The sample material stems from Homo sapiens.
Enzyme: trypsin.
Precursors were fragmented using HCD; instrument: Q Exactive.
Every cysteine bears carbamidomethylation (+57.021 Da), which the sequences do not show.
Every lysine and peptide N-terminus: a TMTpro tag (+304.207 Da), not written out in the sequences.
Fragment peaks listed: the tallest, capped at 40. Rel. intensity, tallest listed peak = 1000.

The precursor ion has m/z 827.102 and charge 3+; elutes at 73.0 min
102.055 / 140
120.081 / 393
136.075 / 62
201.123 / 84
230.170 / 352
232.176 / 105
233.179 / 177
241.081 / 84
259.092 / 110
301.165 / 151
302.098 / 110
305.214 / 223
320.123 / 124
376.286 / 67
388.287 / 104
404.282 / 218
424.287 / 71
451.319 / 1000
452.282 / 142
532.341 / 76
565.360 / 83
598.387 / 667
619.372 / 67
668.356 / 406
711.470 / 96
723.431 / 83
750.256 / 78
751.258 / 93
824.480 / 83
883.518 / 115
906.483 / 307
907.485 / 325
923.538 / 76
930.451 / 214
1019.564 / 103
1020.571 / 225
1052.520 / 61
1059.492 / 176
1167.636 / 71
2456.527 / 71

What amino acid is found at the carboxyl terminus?
K (lysine).

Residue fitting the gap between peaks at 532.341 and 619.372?
The spacing comes out at 87.031. That corresponds to serine (S), residue mass 87.032.

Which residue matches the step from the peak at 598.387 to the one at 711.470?
gap=113.083; residue=leucine or isoleucine (L/I); residue mass=113.084

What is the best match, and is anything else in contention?
VQSTADIFGDEEGDLFK (0.99)

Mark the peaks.
451.319 = y1 | 598.387 = y2 | 711.470 = y3 | 883.518 = y5 | 404.282 = b1 | 532.341 = b2 | 619.372 = b3 | 906.483 = b6 | 1019.564 = b7 | 376.286 = a1 | 241.081 = int. EE-H2O | 259.092 = int. EE | 302.098 = int. GDE | 320.123 = int. FGD | 102.055 = imm. E | 120.081 = imm. F | 305.214 = intact tag | 907.485 = b6 M+1

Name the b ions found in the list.
b1, b2, b3, b6 and b7.

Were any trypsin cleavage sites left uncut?
No, none.

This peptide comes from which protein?
WASH complex subunit 2A (WASHC2A, Q641Q2), residues 476 to 492; it is shared, with other genes numbering 1.